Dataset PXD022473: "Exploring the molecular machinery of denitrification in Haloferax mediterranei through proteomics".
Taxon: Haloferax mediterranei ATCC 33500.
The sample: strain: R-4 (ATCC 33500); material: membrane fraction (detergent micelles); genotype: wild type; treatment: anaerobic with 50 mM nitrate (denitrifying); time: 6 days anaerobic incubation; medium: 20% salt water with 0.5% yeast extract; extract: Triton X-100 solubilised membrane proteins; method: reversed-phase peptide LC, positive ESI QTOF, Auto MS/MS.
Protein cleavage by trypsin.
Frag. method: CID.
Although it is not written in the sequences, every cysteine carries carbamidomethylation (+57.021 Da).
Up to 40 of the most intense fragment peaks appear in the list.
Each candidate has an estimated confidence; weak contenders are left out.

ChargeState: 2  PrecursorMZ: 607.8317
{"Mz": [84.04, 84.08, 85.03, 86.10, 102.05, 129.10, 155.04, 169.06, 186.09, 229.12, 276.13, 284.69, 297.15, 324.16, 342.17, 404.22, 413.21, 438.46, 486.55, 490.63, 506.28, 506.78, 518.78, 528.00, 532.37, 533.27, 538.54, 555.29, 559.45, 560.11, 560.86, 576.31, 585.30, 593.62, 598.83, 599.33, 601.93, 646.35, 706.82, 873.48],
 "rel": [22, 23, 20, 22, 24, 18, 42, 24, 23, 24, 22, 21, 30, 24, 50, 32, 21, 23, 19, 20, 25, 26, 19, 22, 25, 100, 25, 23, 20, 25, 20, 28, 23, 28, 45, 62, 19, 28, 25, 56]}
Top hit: ANGVNLIEGTAR [0.90]
PTMs: none | Elemental formula: C50H87N17O18 | Explained intensity: 49% | Bond coverage: 5 of 11 | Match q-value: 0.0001 | Stretches of unproven order: A1-N2, G3-V4, N5-L6, G9-R12
Ion assignments: {"84.04": "imm E-18", "86.10": "imm L/I", "102.05": "imm E", "169.06": "b2-17", "186.09": "b2", "324.16": "b4-18", "342.17": "b4", "404.22": "y4", "506.28": "y10-18(2+)", "506.78": "y10-17(2+)", "533.27": "y5", "598.83": "p-18(2+)", "599.33": "p-18(2+) 13C", "646.35": "y6", "873.48": "y8"}